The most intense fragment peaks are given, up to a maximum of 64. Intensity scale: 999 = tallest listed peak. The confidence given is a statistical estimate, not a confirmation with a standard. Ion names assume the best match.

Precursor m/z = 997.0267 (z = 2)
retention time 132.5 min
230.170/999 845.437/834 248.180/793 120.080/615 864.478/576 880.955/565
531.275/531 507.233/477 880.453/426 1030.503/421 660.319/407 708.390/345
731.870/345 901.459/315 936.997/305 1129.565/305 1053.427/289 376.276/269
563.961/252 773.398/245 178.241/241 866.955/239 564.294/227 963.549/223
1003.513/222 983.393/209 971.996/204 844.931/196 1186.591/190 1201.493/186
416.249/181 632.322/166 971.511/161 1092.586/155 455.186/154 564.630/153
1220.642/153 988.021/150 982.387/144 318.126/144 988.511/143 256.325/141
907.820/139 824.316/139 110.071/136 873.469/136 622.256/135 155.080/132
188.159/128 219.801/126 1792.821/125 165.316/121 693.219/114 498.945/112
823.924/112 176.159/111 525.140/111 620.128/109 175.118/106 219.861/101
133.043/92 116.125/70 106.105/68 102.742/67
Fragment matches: 376.276: y1; 708.390: y4; 864.478: y6; 963.549: y7; 1092.586: y8; 1220.642: y9; 416.249: b1; 531.275: b2; 660.319: b3; 773.398: b4; 901.459: b5; 1030.503: b6; 1129.565: b7; 1186.591: b8; 632.322: a3; 873.469: a5; 988.021: precursor-H2O^2+; 988.511: precursor-NH3^2+; 230.170: cleaved tag
Match: (+229.16)-WDELQEVGVSNMK(+229.16)
Confidence in the match: near certain
Precursor mass error: -0.2 ppm | Matched intensity: 37% | Bond coverage: 10 of 12 | Protein: Podocalyxin (PODXL, A0ABI7WQR9) | Residues the ladder does not order: S10-M12

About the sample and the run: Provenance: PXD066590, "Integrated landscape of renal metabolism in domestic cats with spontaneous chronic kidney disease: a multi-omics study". Biological source: Felis catus. Sample conditions: material: kidney cortex. Protease: trypsin. Spectra were acquired on Orbitrap Fusion Lumos.